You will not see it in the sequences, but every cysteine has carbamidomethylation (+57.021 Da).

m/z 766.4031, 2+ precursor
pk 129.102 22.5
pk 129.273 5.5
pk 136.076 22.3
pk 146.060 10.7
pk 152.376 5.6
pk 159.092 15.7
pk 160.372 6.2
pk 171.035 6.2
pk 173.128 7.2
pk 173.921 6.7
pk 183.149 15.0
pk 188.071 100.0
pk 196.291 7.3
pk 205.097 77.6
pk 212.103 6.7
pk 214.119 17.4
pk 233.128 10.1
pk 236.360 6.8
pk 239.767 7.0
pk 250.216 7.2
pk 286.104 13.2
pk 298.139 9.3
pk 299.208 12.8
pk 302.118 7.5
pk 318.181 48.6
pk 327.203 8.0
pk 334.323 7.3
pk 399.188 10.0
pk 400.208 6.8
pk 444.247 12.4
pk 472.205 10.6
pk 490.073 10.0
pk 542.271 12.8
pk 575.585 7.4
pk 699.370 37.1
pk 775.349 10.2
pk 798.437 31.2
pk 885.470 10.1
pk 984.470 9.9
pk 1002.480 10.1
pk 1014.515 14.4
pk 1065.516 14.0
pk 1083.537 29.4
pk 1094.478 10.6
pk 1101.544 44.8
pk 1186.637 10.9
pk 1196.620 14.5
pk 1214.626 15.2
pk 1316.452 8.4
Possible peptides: {"VGGLDEKVSESILW": "secure, 99%"}
Mods: none
Chemical formula: C69H110N16O23
Precursor mass error: -0.9 ppm
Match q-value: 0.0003
Neutral mass: 1530.792 Da
Fragment annotation: 129.102 a2, 159.092 immonium W, 205.097 y1, 214.119 b3, 299.208 a4, 318.181 y2, 327.203 b4, 444.247 internal EKVS, 542.271 b11-18^2+, 699.370 b7, 798.437 b8, 885.470 b9, 1014.515 b10, 1083.537 b11-18, 1101.544 b11, 1186.637 a12, 1196.620 b12-18, 1214.626 b12

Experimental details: The sample was sourced from Caenorhabditis elegans. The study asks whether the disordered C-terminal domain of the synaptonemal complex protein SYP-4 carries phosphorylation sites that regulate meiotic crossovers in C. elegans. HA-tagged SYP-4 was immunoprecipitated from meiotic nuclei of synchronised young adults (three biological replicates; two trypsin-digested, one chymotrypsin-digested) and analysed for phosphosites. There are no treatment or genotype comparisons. Conditions of this sample: strain: syp-4::ha(ie29); gfp::cosa-1(meIs8); genotype: HA-tagged SYP-4, GFP-tagged COSA-1; material: meiotic nuclei from germline; time: young adult (48 hours after L1); medium: peptone-enriched nematode growth medium with E. coli OP50; treatment: bait: anti-HA antibody (SYP-4::HA); extract: anti-HA immunoprecipitation, in-gel digestion. Digestion of the proteins employed chymotrypsin.